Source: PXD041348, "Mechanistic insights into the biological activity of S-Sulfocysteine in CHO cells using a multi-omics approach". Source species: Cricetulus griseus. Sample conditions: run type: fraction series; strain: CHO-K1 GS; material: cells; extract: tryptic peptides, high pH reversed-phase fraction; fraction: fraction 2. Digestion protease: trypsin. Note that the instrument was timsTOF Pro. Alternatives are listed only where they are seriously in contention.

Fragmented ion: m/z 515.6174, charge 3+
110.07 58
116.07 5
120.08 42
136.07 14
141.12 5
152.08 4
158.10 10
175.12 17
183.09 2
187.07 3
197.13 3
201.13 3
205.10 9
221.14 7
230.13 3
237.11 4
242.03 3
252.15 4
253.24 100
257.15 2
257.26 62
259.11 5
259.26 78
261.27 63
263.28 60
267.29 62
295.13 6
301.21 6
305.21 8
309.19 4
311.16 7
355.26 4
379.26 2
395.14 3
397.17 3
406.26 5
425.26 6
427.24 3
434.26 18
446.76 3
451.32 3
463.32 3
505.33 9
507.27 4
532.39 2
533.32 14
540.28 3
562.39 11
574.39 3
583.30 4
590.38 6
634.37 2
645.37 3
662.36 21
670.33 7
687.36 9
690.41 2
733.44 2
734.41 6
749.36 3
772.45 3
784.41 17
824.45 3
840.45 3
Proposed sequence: [+304.2071]-EVEVPFDLHR
Assignment confidence: firm
Molecular formula: C64[13C]7H110N16[15N]2O20
Theoretical neutral mass: 1543.8319 Da
Bond coverage: 8 of 9
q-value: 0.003
Species: Cricetulus griseus
Precursor neutral mass: 1543.830 Da
Order taken from the database: L8-H9
Ion assignments:
110.07 58 immonium H
116.07 5 ?
120.08 42 immonium F
136.07 14 ?
141.12 5 ?
152.08 4 ?
158.10 10 ?
175.12 17 y1
183.09 2 ?
187.07 3 ?
197.13 3 ?
201.13 3 ?
205.10 9 ?
221.14 7 ?
230.13 3 ?
237.11 4 ?
242.03 3 ?
252.15 4 ?
253.24 100 ?
257.15 2 ?
257.26 62 ?
259.11 5 ?
259.26 78 ?
261.27 63 ?
263.28 60 ?
267.29 62 ?
295.13 6 ?
301.21 6 ?
305.21 8 whole tag
309.19 4 ?
311.16 7 ?
355.26 4 ?
379.26 2 ?
395.14 3 ?
397.17 3 ?
406.26 5 a1
425.26 6 y3
427.24 3 ?
434.26 18 b1
446.76 3 ?
451.32 3 ?
463.32 3 ?
505.33 9 a2
507.27 4 ?
532.39 2 ?
533.32 14 b2
540.28 3 y4
562.39 11 ?
574.39 3 ?
583.30 4 ?
590.38 6 ?
634.37 2 a3
645.37 3 ?
662.36 21 b3
670.33 7 y5-NH3
687.36 9 y5
690.41 2 ?
733.44 2 ?
734.41 6 ?
749.36 3 ?
772.45 3 ?
784.41 17 y6
824.45 3 ?
840.45 3 ?